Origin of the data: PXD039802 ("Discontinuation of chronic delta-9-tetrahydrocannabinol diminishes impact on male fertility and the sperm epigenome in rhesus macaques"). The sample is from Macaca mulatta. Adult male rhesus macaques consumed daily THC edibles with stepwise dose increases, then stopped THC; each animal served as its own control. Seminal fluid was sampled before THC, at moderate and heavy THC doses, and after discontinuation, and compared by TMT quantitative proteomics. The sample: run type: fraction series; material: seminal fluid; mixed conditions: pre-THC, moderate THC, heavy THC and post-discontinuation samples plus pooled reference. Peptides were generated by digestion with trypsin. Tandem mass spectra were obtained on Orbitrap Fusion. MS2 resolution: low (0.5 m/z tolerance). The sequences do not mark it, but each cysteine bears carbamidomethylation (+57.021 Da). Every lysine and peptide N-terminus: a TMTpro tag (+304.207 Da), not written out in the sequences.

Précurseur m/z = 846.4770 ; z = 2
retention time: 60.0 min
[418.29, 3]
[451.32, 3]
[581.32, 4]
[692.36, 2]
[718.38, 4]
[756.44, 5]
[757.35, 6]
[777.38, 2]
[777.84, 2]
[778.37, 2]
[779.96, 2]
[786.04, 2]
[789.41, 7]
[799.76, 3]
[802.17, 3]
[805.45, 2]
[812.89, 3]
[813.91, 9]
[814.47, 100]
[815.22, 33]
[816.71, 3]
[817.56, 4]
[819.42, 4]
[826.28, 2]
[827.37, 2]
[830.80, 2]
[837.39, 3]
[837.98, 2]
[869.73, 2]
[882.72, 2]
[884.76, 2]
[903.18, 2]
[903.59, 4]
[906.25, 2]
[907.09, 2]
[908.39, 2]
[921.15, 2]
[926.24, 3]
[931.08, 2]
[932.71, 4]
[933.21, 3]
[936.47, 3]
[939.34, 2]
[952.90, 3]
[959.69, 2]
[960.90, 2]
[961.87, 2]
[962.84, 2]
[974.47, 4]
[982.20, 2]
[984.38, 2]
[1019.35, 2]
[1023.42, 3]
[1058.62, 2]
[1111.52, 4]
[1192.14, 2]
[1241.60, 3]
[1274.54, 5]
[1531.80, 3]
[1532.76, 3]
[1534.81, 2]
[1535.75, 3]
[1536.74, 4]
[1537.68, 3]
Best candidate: LYHAFSAM[Oxidation]K 90%
PTMs: oxidation on M8
Monoisotopic mass: 1690.9362 Da
Matched intensity: 16%
Bond coverage: 7 of 8
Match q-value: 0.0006
Residues whose order the peaks leave open: A7-M8
Peaks accounted for: 418.29 = b1, 451.32 = y1, 718.38 = b3, 756.44 = y4, 789.41 = b4, 837.39 = prec-H2O++, 903.59 = y5, 936.47 = b5, 974.47 = y6, 1023.42 = b6, 1111.52 = y7, 1241.60 = b8, 1274.54 = y8